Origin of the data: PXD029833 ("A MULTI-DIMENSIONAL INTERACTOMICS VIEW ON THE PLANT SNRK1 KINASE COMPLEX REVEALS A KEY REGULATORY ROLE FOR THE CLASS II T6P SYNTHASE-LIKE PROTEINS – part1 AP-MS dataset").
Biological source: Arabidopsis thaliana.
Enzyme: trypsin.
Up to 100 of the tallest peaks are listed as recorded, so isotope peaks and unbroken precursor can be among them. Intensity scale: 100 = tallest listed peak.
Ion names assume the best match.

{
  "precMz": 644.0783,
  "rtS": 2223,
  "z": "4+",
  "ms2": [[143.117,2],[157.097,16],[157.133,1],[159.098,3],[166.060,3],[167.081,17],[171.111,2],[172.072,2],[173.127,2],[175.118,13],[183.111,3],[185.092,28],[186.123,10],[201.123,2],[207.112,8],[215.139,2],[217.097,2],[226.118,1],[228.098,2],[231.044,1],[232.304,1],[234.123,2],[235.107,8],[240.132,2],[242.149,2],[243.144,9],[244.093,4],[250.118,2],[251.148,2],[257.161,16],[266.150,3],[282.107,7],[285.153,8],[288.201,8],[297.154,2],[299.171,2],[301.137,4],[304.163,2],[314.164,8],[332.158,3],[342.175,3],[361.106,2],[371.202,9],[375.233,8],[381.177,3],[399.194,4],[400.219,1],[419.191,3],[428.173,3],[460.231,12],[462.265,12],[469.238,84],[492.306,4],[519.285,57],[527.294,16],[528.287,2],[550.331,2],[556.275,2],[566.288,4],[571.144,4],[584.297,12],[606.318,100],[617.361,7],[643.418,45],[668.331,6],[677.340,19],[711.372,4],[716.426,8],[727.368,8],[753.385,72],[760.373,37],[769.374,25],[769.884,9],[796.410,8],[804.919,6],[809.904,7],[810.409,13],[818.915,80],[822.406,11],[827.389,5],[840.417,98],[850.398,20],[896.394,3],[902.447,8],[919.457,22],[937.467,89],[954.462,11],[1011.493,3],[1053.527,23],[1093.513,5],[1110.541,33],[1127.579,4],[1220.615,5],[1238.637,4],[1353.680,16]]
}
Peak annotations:
  143.117 internal GL-CO
  157.097 internal VG
  167.081 internal PS-H2O
  171.111 internal GL
  172.072 b3+
  173.127 internal SI-CO
  175.118 y1+
  183.111 internal SI-H2O
  185.092 internal PS
  186.123 internal GK
  201.123 internal SI
  207.112 internal SF-CO
  217.097 internal SF-H2O
  235.107 internal SF
  243.144 internal GGK
  244.093 internal EN
  257.161 a4+
  285.153 b4+
  288.201 y2+
  304.163 b8-NH3++
  332.158 internal PSF
  342.175 b5+
  371.202 a6+
  375.233 y3+
  399.194 b6+
  400.219 internal VGKD
  419.191 internal PSFS
  428.173 internal PSEN
  460.231 y9-H2O++
  462.265 y4+
  469.238 y9++
  519.285 y5+
  527.294 b7+
  606.318 y6+
  668.331 y13++
  677.340 b15++
  711.372 b9+
  753.385 y7+
  760.373 b17-H2O++
  769.374 b17++
  809.904 b18-H2O++
  810.409 y16++
  818.915 b18++
  822.406 b10-H2O+
  840.417 b10+
  902.447 b20-NH3++
  919.457 y9-H2O+
  937.467 y9+
  954.462 b11+
  1053.527 b12+
  1093.513 b13-NH3+
  1110.541 b13+
  1220.615 y12+
  1238.637 b14+
  1353.680 b15+
Hits:
1) GGGLGGKPSENVGKDPSVPSFSGSSIR (99%)
Modified residues: none
Formula: C109H177N33O39
Calculated mass: 2572.2881 Da
Intensity explained: 83%
Bond coverage: 21 of 26
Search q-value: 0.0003
Order not fixed by the main ion series: P8-S9, P16-S17, P19-S20